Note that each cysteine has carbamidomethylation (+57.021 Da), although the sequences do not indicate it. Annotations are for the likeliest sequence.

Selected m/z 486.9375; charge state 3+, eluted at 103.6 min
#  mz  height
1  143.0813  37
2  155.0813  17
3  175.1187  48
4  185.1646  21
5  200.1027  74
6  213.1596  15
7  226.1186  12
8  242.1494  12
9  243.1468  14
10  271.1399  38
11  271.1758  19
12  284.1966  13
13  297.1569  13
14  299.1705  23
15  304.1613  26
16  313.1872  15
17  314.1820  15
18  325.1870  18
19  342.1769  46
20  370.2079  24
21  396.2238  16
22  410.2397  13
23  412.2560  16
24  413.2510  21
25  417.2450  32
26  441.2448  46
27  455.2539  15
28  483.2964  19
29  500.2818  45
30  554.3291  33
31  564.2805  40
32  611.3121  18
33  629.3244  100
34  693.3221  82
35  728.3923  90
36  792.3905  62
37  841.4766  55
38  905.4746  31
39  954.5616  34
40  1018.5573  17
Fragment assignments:
m/z 175.1187: y1
m/z 304.1613: y2
m/z 417.2450: y3
m/z 564.2805: y4
m/z 693.3221: y5
m/z 792.3905: y6
m/z 905.4746: y7
m/z 1018.5573: y8
m/z 143.0813: b2
m/z 200.1027: b3
m/z 271.1399: b4
m/z 342.1769: b5
m/z 441.2448: b6
m/z 554.3291: b7
m/z 500.2818: y4-CH4SO
m/z 629.3244: y5-CH4SO
m/z 728.3923: y6-CH4SO
m/z 841.4766: y7-CH4SO
m/z 954.5616: y8-CH4SO
m/z 243.1468: a4
m/z 314.1820: a5
m/z 413.2510: a6
m/z 185.1646: internal VL-CO
m/z 213.1596: internal VL
m/z 242.1494: internal AAV
m/z 284.1966: internal AVL
m/z 299.1705: internal GAAV
ID: AAGAAVLLVEM(ox)LER (confidence 99%)
Mods: oxidation on M11
Elemental formula: C63H111N17O20S
Matched intensity: 83%
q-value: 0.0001
Taxon: Homo sapiens

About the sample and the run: The sample was taken from Homo sapiens. Sample details: strain: HEK 293 Jump In T-REx; material: cells; genotype: overexpression of strep-HA-tagged SLC15A3; treatment: doxycycline induction; dose: 1 µg/mL doxycycline; time: 24 h induction; medium: high-glucose DMEM with 10% FBS; extract: StrepTactin affinity purification. The digesting enzyme was trypsin. The instrument was Q Exactive, and the fragmentation method was HCD.